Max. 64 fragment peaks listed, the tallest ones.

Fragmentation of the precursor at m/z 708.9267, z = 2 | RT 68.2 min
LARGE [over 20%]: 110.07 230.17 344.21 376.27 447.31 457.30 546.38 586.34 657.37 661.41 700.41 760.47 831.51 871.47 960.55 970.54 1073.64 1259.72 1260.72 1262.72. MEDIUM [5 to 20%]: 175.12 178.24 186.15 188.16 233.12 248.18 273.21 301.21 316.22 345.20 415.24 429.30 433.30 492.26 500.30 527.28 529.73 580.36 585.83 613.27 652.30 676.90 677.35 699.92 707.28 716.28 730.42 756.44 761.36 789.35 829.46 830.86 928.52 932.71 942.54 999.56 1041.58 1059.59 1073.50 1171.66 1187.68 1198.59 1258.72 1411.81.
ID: (tmt)-NIEAVDVAK(tmt)
Probability: 0.99
PTMs: a TMT 6/10/11-plex tag on the N-terminus and a TMT 6/10/11-plex tag on K9
Monoisotopic mass: 1415.8390 Da
Matched intensity: 59%
Cleavages seen: 8 of 8
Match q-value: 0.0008
Species: Felis catus
Peak annotations: y1 376.27, y2 447.31, y3 546.38, y4 661.41, y5 760.47, y6 831.51, y7 960.55, y8 1073.64, b1 344.21, b2 457.30, b3 586.34, b4 657.37, b5 756.44, b6 871.47, b7 970.54, b8 1041.58, y7-H2O 942.54, a1 316.22, a2 429.30, p-H2O(2+) 699.92, p-NH3(2+) 700.41, intact tag 230.17

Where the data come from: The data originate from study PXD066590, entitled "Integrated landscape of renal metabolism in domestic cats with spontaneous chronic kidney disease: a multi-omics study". Organism of origin: Felis catus. Recorded for this sample: material: kidney cortex. Digestion protease: trypsin. Instrument | Orbitrap Fusion Lumos.